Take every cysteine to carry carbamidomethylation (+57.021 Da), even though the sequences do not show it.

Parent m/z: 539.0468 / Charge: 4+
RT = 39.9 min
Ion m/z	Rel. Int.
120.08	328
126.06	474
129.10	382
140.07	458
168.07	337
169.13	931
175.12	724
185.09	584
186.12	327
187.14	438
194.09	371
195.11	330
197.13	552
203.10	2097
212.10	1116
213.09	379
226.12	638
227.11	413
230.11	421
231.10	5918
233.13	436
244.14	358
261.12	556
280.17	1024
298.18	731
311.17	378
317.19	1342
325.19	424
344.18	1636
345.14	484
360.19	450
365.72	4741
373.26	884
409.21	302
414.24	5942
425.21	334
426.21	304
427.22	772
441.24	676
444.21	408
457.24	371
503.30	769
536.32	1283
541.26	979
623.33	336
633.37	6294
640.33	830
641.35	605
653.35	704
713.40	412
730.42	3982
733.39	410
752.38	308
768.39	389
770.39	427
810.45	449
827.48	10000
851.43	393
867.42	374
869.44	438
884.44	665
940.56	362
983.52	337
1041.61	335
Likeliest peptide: TELPVTENVQTIPPPYVVR as its M+1 isotope - 90%
Matched intensity: 83%
Cleavages seen: 14 of 18
From protein: BRISC and BRCA1-A complex member 1 (BABAM1, Q9NWV8)
Residues: 194-212
Organism: Homo sapiens
Neutral mass: 2152.158 Da (M+1 peak)
Peak annotations:
mz,ion
169.13,int. PV-CO
175.12,y1
195.11,int. PP
197.13,int. PV
203.10,a2
212.10,int. QT-H2O
213.09,b2-H2O
230.11,int. QT
231.10,b2
233.13,int. PY-CO
261.12,int. PY
280.17,int. PVT-H2O
298.18,int. PVT
317.19,y5(2+)
344.18,b3
345.14,int. TEN
360.19,int. PYV
365.72,y6(2+)
373.26,y3
414.24,y7(2+)
427.22,int. PVTE
441.24,b4
444.21,int. VTEN
457.24,int. PPYV
536.32,y4
633.37,y5
640.33,int. PVTENV
641.35,b6
713.40,y6-NH3
730.42,y6
752.38,b7-H2O
770.39,b7
810.45,y7-NH3
827.48,y7
884.44,b8
940.56,y8
1041.61,y9

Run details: The specimen is from Homo sapiens. The proteins had been digested by trypsin. Fragmentation | HCD.